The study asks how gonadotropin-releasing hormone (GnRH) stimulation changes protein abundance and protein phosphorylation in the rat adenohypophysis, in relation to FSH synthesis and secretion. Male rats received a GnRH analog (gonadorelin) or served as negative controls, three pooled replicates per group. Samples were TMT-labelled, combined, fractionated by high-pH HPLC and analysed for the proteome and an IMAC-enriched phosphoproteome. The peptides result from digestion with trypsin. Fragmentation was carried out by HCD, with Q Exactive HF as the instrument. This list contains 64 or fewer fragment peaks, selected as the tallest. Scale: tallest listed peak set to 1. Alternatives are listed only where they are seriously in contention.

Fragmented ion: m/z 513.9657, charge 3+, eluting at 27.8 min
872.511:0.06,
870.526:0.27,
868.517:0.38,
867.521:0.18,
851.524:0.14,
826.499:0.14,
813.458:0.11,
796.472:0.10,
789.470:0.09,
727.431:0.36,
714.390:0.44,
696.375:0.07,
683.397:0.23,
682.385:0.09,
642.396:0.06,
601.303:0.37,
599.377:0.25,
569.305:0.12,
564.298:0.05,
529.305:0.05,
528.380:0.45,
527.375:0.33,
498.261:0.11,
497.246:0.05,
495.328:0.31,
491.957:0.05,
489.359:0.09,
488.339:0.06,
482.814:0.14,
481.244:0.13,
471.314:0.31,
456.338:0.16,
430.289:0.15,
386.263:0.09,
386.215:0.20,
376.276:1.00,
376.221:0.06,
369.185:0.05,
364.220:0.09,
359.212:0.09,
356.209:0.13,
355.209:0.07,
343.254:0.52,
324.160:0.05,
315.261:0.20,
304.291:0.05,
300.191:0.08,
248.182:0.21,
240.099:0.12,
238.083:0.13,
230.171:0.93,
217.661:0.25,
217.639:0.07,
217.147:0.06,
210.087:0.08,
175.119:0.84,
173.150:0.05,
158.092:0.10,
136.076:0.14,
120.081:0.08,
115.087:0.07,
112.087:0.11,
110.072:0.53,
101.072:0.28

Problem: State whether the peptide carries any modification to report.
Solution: Yes. Modification list: a TMT 6/10/11-plex tag on the N-terminus.

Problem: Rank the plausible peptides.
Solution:
1. [TMT6plex]-LQQQVLSQGPGR, probability 0.99

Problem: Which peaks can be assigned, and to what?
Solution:
ion	m/z
imm(Q)	101.072
imm(R-NH3)	112.087
y1-NH3	158.092
y1	175.119
whole tag	230.171
internal VLS	300.191
a1	315.261
b1	343.254
y4-NH3	369.185
y4	386.215
b2	471.314
y5-NH3	497.246
b3	599.377
y6	601.303
y7-H2O	696.375
y7	714.390
b4	727.431
y8	813.458
b5	826.499

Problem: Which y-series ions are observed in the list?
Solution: y1, y4, y6, y7 and y8.

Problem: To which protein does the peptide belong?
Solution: SIX homeobox 6 (Six6, D3ZCC7), residues 192 to 203.